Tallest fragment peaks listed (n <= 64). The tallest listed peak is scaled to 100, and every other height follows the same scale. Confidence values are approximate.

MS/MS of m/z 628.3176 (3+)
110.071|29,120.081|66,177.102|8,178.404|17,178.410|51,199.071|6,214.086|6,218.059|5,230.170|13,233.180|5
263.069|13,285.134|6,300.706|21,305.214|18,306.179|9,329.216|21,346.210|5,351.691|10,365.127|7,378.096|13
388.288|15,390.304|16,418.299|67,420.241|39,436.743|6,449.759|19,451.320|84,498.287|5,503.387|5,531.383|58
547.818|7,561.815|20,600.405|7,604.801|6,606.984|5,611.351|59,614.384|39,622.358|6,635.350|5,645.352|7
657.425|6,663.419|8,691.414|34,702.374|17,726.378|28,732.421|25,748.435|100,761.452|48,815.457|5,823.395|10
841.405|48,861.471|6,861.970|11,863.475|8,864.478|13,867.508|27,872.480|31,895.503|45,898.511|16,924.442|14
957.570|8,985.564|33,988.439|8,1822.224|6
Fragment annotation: y1 +K[TMTpro] at 451.320 | y2 +C[Carbamidomethyl] at 611.351 | y2 2+ at 306.179 | y3 +D at 726.378 | y4 +D at 841.405 | y5 +M[Oxidation] at 988.439 | b1 +[TMTpro]-L at 418.299 | b2 +I at 531.383 | b3 +C[Carbamidomethyl] at 691.414 | b4 +G at 748.435 | b5 +F at 895.503 | y4-H2O at 823.395 | y5-CH4SO at 924.442 | a1 at 390.304 | a2 at 503.387 | a3 at 663.419 | a5 at 867.508 | precursor-CH4SO 3+ at 606.984 | int(C[Carbamidomethyl]G) at 218.059 | int(M[Oxidation]D) at 263.069 | int(C[Carbamidomethyl]GF) at 365.127 | int(M[Oxidation]DD) at 378.096 | imm(F) at 120.081 | tag ion at 305.214
Candidates:
* [TMTpro]-LIC[Carbamidomethyl]GFM[Oxidation]DDC[Carbamidomethyl]K[TMTpro] 99%
Theoretical neutral mass: 1881.9284 Da | Error: +1.4 ppm | Measured neutral mass: 1881.931 Da | Order not shown by the fragments: none

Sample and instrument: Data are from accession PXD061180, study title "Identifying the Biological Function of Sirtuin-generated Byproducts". Sample origin: Homo sapiens. Enzymatic digestion was performed using trypsin. Fragmentation was carried out by HCD, with Orbitrap Fusion Lumos as the instrument.